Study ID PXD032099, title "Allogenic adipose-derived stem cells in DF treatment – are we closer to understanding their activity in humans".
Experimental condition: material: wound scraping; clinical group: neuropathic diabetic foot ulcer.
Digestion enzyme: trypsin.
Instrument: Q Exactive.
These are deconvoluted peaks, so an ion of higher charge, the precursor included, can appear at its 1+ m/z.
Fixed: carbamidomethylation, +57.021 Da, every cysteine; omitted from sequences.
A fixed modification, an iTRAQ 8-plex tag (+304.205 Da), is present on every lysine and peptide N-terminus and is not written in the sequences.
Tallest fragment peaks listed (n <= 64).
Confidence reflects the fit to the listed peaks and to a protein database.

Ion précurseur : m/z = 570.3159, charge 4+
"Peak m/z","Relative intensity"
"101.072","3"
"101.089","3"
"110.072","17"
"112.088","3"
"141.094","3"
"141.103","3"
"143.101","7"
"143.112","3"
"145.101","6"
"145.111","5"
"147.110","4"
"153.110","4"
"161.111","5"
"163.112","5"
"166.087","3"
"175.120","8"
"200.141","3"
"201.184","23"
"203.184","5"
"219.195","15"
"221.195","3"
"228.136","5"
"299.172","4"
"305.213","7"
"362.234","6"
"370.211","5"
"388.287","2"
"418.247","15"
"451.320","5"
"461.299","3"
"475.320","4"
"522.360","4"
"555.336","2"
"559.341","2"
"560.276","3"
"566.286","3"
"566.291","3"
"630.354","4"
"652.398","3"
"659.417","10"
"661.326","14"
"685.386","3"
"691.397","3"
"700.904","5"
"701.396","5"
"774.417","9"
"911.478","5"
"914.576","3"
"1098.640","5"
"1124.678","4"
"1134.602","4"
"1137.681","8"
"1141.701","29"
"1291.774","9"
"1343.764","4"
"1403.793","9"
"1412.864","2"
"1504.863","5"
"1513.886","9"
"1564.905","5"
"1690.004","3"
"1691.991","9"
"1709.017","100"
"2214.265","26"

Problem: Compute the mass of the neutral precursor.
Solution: The neutral mass is 2277.234 Da, from (m/z − 1.00728) × 4.

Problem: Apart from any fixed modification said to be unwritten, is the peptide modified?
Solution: Yes; oxidation on M3.

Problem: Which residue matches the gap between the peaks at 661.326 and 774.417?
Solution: Gap: 113.091 | Match: leucine or isoleucine (L/I) | Residue mass: 113.084

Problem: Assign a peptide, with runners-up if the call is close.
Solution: GGM[Oxidation]QALGKHLTSNSPR 0.99

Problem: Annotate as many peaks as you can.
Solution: 101.072 Q immonium | 110.072 H immonium | 112.088 R-NH3 immonium | 175.120 y1 | 305.213 cleaved tag | 362.234 b1 | 560.276 y5 | 566.291 b3 | 630.354 b4-CH4SO | 661.326 y6 | 700.904 y10^2 | 701.396 b5-CH4SO | 774.417 y7 | 911.478 y8 | 1343.764 y9 | 1504.863 b9 | 1513.886 y11

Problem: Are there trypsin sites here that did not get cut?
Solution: Missed cleavages: 1; C-terminal to K8.

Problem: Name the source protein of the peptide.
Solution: Junction plakoglobin (JUP, P14923), residues 352 to 367.

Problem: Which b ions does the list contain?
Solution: b1, b3 and b9.

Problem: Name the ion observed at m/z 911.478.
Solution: The ion at m/z 911.478 is y8, corresponding to the last 8 residues (HLTSNSPR), charge 1+.